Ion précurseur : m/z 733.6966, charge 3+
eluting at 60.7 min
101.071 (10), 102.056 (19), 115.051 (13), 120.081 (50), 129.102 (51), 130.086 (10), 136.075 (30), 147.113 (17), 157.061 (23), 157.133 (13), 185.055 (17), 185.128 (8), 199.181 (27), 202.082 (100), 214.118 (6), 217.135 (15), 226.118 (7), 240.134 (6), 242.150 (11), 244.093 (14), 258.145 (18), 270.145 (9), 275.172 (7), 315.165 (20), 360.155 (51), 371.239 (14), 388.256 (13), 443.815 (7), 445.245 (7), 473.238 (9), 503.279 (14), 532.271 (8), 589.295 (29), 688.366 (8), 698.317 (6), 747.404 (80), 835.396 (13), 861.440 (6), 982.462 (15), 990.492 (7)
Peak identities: {"Imm-Q": 101.071, "Imm-E": 102.056, "Imm-F": 120.081, "y1-H2O": 129.102, "y1-NH3": 130.086, "Imm-Y": 136.075, "y1": 147.113, "b2-NH3": 185.055, "b2": 202.082, "internal LQ": 242.150, "internal NE": 244.093, "y2-NH3": 258.145, "y2": 275.172, "b3": 315.165, "internal PFD": 360.155, "y3": 388.256, "internal PFDL": 473.238, "y4": 503.279, "y6": 747.404, "b7": 835.396, "y7": 861.440, "b8": 982.462, "y8": 990.492}
Candidate: SNLYNKDFLNENPFDLQK (0.99)
Molecular formula: C99H147N25O32
Monoisotopic mass: 2198.0644 Da
Explained intensity: 74%
Cleavages seen: 11 of 17
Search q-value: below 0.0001

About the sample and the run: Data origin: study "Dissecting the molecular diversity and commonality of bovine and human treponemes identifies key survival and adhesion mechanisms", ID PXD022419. Protein cleavage by trypsin. Run on Q Exactive.